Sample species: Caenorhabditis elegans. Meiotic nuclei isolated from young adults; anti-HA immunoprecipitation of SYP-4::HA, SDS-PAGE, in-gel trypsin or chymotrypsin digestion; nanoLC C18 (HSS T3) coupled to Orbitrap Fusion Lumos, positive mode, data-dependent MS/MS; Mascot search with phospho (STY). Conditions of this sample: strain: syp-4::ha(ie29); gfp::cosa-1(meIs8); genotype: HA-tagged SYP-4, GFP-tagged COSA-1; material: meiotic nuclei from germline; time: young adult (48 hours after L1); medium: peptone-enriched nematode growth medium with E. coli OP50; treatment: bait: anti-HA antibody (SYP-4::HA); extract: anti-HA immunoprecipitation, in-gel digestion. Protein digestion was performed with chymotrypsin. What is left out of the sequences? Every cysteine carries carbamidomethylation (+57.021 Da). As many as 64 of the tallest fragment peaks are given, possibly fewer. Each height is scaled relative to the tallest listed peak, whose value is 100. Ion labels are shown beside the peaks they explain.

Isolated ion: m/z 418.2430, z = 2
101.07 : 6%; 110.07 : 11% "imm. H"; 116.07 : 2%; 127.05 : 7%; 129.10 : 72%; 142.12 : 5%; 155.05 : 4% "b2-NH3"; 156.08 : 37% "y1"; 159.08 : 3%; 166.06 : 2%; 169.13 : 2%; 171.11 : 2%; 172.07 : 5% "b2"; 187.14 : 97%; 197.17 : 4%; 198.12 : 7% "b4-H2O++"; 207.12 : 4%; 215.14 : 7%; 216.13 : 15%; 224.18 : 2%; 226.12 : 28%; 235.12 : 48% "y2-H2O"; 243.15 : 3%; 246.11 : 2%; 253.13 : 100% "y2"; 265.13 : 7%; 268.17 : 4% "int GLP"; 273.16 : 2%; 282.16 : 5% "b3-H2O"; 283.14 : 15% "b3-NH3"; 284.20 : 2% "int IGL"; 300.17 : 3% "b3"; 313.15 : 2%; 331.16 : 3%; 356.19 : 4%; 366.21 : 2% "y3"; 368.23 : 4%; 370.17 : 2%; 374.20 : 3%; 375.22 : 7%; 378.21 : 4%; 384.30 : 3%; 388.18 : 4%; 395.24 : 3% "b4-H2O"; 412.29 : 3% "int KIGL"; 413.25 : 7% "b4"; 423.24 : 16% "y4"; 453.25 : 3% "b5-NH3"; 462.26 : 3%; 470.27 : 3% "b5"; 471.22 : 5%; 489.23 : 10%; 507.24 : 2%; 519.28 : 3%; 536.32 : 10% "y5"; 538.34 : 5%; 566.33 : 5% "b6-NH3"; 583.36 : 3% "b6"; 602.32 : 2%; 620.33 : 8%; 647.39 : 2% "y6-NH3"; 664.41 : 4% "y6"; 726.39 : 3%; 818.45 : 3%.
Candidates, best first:
1) GNKIGLPH: 99%
Formula: C37H62N12O10
Bond coverage: 6 of 7
Cleavage: one end was not made by the enzyme
Order not shown by the fragments: G1-N2